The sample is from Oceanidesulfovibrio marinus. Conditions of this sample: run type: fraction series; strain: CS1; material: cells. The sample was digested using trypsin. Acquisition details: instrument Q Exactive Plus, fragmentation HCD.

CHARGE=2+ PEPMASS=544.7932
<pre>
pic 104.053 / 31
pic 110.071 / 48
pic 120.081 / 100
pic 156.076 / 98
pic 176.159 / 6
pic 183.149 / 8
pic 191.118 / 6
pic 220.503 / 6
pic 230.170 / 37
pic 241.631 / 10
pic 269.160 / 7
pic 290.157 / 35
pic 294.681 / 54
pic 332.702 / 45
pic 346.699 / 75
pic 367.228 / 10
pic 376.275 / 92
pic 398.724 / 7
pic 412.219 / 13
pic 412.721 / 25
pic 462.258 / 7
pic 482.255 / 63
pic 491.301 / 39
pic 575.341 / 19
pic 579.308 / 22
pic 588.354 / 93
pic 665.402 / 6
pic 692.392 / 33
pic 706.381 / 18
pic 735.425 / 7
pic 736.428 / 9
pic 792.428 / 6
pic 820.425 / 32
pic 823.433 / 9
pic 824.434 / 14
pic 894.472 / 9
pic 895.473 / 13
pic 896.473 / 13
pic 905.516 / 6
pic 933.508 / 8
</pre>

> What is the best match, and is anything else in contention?
[+229.1629]-TMLMNLH
Reliability: confident

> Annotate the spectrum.
156.076 (y1) | 110.071 (imm. H) | 230.170 (cleaved tag) | 820.425 (b5) | 104.053 (imm. M) | 575.341 (b3) | 706.381 (b4) | 933.508 (b6) | 269.160 (y2) | 462.258 (b2) | 905.516 (a6) | 792.428 (a5)

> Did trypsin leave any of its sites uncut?
No.

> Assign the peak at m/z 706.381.
At m/z 706.381: b4, corresponding to the first 4 residues (TMLM), charge 1+.

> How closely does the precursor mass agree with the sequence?
By calculation the m/z is 544.7933, which means an error of -0.2 ppm.